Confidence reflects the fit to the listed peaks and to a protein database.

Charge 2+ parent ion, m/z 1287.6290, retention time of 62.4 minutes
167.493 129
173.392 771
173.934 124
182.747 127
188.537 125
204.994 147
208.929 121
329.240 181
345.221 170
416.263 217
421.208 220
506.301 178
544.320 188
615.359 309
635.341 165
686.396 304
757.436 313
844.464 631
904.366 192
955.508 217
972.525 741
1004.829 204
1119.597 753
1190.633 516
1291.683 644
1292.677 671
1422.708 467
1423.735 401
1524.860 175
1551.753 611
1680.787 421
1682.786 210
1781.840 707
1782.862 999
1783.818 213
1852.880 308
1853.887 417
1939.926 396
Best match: YISGITSATEEMTAFQSAAAQAGIR
How sure: very strong
Theoretical neutral mass: 2573.2432 Da; Bonds covered: 18 of 24; Source protein: Oligopeptide-binding protein AppA (appA1, A0A0D8FR19); Position in protein: 455-479; Organism: Ferrimicrobium acidiphilum; Order not fixed by the main ion series: Y1-G4, I5-T6, G23-R25
Ions assigned: y3 at 345.22, y4 at 416.26, y5 at 544.32, y6 at 615.36, y7 at 686.40, y8 at 757.44, y9 at 844.46, y10 at 972.53, y11 at 1119.60, y12 at 1190.63, y13 at 1291.68, y14 at 1422.71, y15 at 1551.75, y16 at 1680.79, y17 at 1781.84, y18 at 1852.88, y19 at 1939.93, b4 at 421.21, b6 at 635.34, y10-NH3 at 955.51, y13 M+1 at 1292.68, y18 M+1 at 1853.89

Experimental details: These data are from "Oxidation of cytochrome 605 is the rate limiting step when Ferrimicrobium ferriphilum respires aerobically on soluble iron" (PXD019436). Organism: Ferrimicrobium acidiphilum DSM 19497. Recorded for this sample: run type: fraction series; strain: DSM 19497; material: cells; fraction: basic reverse phase fraction 01. Proteins were cut into peptides with trypsin. Instrument: Orbitrap Fusion; fragmentation: HCD.